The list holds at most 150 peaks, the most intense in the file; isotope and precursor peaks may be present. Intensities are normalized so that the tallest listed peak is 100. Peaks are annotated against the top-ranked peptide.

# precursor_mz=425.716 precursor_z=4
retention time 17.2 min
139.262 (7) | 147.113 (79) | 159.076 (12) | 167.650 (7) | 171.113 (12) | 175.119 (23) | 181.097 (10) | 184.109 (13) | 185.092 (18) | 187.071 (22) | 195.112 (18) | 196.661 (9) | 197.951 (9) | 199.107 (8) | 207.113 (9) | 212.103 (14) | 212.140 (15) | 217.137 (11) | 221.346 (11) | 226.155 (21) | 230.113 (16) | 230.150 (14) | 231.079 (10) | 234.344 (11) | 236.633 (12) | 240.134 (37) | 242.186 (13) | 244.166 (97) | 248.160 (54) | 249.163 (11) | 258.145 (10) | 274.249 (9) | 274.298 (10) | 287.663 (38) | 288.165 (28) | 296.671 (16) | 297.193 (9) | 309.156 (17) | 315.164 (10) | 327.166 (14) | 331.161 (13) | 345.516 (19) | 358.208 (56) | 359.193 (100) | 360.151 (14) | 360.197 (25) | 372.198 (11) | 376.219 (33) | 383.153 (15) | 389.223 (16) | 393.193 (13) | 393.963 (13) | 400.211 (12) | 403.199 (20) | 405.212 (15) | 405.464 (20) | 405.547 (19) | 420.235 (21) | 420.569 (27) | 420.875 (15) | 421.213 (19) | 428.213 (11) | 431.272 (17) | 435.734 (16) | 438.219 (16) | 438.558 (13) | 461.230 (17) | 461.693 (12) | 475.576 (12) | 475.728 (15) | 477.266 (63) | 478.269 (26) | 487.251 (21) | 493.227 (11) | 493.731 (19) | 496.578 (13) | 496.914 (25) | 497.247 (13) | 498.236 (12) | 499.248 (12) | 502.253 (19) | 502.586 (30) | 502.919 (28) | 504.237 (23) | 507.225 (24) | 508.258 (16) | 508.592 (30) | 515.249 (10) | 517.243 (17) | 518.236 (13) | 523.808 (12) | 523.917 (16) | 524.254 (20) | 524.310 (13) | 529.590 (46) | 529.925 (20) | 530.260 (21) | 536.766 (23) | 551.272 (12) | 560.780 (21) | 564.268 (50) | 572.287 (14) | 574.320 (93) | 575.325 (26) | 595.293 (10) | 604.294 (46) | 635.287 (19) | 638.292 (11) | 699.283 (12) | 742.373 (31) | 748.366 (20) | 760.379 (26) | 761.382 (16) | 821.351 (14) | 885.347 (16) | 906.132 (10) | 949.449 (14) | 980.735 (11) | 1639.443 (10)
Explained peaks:
147.11	y(1)+ +K
248.16	y(2)+ +T
376.22	y(3)+ +Q
477.27	y(4)+ +T
574.32	y(5)+ +P
287.66	y(5)++
760.38	y(7)+ +GE
529.59	y(13)+++
242.19	b(2)+ +LK
389.22	b(3)+ +M(ox)
195.11	b(3)++
499.25	b(8)++
230.15	y(2)-H2O+
358.21	y(3)-H2O+
359.19	y(3)-NH3+
742.37	y(7)-H2O+
435.73	y(8)-H2O++
372.20	b(3)-NH3+
748.37	b(6)-CH4SO+
421.21	prec-H2O++++
309.16	PTQ-H2O internal
315.16	EKG internal
327.17	PTQ internal
331.16	TQT internal
405.21	FEK internal
428.21	PTQT internal
249.16	y(2)+ isotope
288.17	y(5)++ isotope
360.20	y(3)-NH3+ isotope
478.27	y(4)+ isotope
529.93	y(13)+++ isotope
530.26	y(13)+++ 2nd isotope
575.33	y(5)+ isotope
761.38	y(7)+ isotope
Leading candidate: LKM(ox)M(ox)FEKGEPTQTK
ID confidence: very strong, 99%
PTMs: oxidation on M3 and oxidation on M4
Elemental formula: C73H122N18O24S2
Share of listed intensity explained: 41%
Cleavages seen: 10 of 13
Protein match: LIM domain and actin-binding protein 1 (LIMA1, Q9UHB6)
Residues: 197-210
Taxon: Homo sapiens

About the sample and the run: Sample from Homo sapiens. Sample conditions: material: gel band of OGT protein; extract: SDS-PAGE in-gel trypsin digest. Digestion of the proteins employed trypsin. Instrument: Orbitrap Fusion Lumos, HCD.